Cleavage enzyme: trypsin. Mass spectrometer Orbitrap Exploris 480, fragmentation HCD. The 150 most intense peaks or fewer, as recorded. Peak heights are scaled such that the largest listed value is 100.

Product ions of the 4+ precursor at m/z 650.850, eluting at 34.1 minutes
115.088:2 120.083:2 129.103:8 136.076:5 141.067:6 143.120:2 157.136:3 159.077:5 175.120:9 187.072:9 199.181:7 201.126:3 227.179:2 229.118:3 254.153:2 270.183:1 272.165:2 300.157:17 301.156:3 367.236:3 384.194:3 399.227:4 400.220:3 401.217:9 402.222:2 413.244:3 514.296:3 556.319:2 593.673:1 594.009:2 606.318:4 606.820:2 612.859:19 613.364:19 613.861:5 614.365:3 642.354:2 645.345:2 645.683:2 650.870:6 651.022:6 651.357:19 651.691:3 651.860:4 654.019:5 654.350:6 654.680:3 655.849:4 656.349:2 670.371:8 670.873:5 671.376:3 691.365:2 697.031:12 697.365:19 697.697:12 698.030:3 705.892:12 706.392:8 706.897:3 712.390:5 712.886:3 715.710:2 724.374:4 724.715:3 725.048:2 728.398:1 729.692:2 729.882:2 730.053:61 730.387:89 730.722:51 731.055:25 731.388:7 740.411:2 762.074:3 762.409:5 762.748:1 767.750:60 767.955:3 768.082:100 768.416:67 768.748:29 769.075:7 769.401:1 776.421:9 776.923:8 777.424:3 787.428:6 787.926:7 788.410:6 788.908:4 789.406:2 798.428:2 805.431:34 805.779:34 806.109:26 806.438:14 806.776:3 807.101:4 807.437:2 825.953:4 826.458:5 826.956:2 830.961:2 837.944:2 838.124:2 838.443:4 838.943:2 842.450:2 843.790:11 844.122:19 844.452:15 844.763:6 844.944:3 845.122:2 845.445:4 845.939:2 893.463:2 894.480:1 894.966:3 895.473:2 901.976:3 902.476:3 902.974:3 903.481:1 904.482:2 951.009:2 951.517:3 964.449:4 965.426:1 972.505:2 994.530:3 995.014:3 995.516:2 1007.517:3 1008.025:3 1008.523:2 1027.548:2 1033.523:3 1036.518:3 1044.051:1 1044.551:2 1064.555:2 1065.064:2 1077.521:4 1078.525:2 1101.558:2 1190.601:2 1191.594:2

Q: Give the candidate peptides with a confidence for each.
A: ADIIVERETYADLLRNDVIPER [secure, 99%]

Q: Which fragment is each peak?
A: 136.08 Imm-Y; 159.08 a2; 175.12 y1; 187.07 b2; 199.18 internal II-CO; 201.13 internal DI-CO; 227.18 internal II; 229.12 internal DI; 272.17 a3; 300.16 b3; 384.19 y3-NH3; 399.23 b7^2+; 401.22 y3; 402.22 y3 iso1; 413.24 b4; 514.30 y4; 556.32 y9^2+; 612.86 y10^2+; 613.36 y5; 614.37 y5 iso1; 654.02 y16^3+; 654.35 y16^3+ iso1; 654.68 y16^3+ iso2; 670.37 y11^2+; 670.87 y11^2+ iso1; 671.38 y11^2+ iso2; 697.03 y17^3+; 697.37 y12-NH3^2+; 705.89 y12^2+; 706.39 y12^2+ iso1; 706.90 y12^2+ iso2; 728.40 y6; 730.05 y18^3+; 730.39 y18^3+ iso1; 730.72 y18^3+ iso2; 731.06 y18^3+ iso3; 767.75 y19^3+; 768.08 y19^3+ iso1; 768.42 y19^3+ iso2; 768.75 y19^3+ iso3; 787.43 y13^2+; 787.93 y13^2+ iso1; 805.43 y20^3+; 837.94 y14^2+; 838.44 y14^2+ iso1; 838.94 y14^2+ iso2; 842.45 y7; 843.79 y21^3+; 844.12 y21^3+ iso1; 844.45 y21^3+ iso2; 893.46 y15-H2O^2+; 902.48 y15^2+; 902.97 y15^2+ iso1; 903.48 y15^2+ iso2; 994.53 b17^2+; 1027.55 b9; 1036.52 y17-NH3^2+; 1044.05 b18^2+; 1044.55 b18^2+ iso1; 1190.60 b10

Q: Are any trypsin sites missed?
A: The sequence shows 2: after R7 and R15.